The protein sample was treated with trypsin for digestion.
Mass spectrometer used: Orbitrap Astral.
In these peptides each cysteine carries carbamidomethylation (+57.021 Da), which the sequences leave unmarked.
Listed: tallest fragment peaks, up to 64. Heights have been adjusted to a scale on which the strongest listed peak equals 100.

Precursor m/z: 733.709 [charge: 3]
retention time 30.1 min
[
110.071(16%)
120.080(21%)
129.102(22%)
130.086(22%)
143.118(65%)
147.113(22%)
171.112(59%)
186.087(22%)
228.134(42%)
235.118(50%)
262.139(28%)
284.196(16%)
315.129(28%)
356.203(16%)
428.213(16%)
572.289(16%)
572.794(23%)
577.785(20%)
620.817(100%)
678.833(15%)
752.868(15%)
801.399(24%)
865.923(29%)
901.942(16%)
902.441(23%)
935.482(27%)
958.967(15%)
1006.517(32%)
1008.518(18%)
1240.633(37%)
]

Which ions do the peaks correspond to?
Imm-H 110.071 | Imm-F 120.080 | y1-H2O 129.102 | y1-NH3 130.086 | a2 143.118 | y1 147.113 | b2 171.112 | internal NA 186.087 | internal IN 228.134 | internal PH 235.118 | y2 262.139 | b3 284.196 | internal NAE 315.129 | internal INAE 428.213 | y11++ 572.289 | y12++ 620.817 | y15++ 801.399 | y16++ 865.923 | y9 935.482 | y10 1006.517 | y12 1240.633

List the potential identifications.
{"AVINAEVFDPHAAVDAGFLDK": "near certain"}

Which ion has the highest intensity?
The peak at m/z 620.817 is assigned to y12++, which represents the last 12 residues (PHAAVDAGFLDK), charge 2+.

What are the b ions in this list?
b2 and b3.

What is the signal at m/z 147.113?
The peak at m/z 147.113 is the ion y1, which here means the last residue (K), charge 1+.